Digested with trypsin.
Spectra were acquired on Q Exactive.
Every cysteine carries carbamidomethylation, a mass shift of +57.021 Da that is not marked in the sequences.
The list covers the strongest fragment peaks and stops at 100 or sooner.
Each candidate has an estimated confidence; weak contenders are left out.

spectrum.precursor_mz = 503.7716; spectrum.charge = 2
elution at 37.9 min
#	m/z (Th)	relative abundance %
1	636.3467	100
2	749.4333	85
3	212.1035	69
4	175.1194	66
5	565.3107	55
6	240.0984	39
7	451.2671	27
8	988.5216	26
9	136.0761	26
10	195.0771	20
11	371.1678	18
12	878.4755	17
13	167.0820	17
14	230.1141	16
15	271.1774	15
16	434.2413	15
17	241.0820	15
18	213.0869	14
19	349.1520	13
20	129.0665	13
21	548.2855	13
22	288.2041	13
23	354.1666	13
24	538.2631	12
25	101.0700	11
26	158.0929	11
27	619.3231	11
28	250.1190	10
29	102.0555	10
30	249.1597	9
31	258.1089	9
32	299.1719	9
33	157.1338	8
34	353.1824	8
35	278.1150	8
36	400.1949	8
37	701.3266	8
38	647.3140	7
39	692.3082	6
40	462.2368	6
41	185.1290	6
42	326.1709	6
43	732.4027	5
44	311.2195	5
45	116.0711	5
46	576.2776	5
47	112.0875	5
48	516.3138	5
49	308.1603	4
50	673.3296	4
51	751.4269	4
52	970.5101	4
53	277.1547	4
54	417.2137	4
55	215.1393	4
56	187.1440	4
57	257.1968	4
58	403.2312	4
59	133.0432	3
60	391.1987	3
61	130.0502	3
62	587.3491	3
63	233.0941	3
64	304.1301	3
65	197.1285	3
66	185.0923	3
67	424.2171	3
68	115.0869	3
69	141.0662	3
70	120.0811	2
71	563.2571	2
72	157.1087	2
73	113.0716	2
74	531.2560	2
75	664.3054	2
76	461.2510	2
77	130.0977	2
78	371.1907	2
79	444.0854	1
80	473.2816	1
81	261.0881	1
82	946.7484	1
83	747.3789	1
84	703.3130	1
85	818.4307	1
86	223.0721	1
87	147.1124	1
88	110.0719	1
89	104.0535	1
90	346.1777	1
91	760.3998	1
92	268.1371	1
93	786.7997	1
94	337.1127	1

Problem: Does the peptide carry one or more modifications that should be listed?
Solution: None.

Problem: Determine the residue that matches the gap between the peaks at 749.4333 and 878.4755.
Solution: Gap 129.0422: glutamate (E), residue mass 129.0426.

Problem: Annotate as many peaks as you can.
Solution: y1 (175.1194); y2 (288.2041); y3 (451.2671); y4 (565.3107); y5 (636.3467); y6 (749.4333); y7 (878.4755); b2 (258.1089); b3 (371.1907); y1-H2O (157.1087); y1-NH3 (158.0929); y2-NH3 (271.1774); y3-NH3 (434.2413); y4-NH3 (548.2855); y5-NH3 (619.3231); y6-NH3 (732.4027); b2-H2O (240.0984); b2-NH3 (241.0820); b3-H2O (353.1824); b3-NH3 (354.1666); b4-H2O (424.2171); b5-H2O (538.2631); b6-H2O (701.3266); a1 (101.0700); a2 (230.1141); LA-CO internal (157.1338); LA internal (185.1290); YI-CO internal (249.1597); NY-CO internal (250.1190); YI internal (277.1547); NY internal (278.1150); LAN internal (299.1719); ANY internal (349.1520); NYI internal (391.1987); LANY internal (462.2368); imm E (102.0555); imm R-NH3 (112.0875); imm Y (136.0761)

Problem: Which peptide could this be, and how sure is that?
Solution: QELANYIR (confident, 99%)
Another precursor seems to contribute: RQDYEACAILDR, 3+, precursor 503.91. Ions: b3 (400.1949); y3 (403.2312); y4 (516.3138); b4 (563.2571); y5 (587.3491); y6 (747.3789)